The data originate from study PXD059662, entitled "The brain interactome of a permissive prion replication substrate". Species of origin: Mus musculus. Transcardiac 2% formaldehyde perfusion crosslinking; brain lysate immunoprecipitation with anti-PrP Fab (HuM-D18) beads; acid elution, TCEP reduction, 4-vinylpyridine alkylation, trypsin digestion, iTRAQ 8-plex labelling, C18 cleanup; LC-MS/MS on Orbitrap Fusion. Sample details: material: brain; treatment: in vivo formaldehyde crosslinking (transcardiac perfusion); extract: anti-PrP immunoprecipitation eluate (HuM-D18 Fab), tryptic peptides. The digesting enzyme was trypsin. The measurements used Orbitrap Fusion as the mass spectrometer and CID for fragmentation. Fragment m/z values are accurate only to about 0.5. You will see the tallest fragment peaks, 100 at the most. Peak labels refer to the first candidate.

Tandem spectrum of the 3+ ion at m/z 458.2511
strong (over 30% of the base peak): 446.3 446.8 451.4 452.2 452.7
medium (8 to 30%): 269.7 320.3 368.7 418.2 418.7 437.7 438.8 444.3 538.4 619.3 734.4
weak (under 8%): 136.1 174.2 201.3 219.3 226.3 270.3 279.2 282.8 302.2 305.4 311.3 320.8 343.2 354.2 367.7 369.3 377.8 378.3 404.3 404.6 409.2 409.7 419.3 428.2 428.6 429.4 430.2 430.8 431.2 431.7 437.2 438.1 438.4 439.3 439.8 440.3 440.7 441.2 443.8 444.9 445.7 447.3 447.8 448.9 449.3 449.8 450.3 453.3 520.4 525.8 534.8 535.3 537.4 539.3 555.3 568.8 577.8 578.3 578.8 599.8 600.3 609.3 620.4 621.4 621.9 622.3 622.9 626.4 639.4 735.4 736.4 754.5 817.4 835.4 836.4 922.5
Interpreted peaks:
451.4 → y1+ +K[+304.2054]
226.3 → y1++
538.4 → y2+ +S
269.7 → y2++
639.4 → y3+ +T
320.3 → y3++
377.8 → y4++ +D
619.3 → b4+
734.4 → b5+ +D
835.4 → b6+ +T
418.2 → b6++
368.7 → y4-H2O++
439.3 → b3-NH3+
817.4 → b6-H2O+
428.2 → a3+
539.3 → y2+ iso1
620.4 → b4+ iso1
735.4 → b5+ iso1
836.4 → b6+ iso1
Top hit: RWIYDTSK[+304.2054] (confidence 95%)
Mods: an iTRAQ 8-plex tag on K8; Formula: C56[13C]7H97N16[15N]O17; Mass error: -10.1 ppm; Backbone bonds with an ion: 4 of 7; Measured neutral mass: 1371.731 Da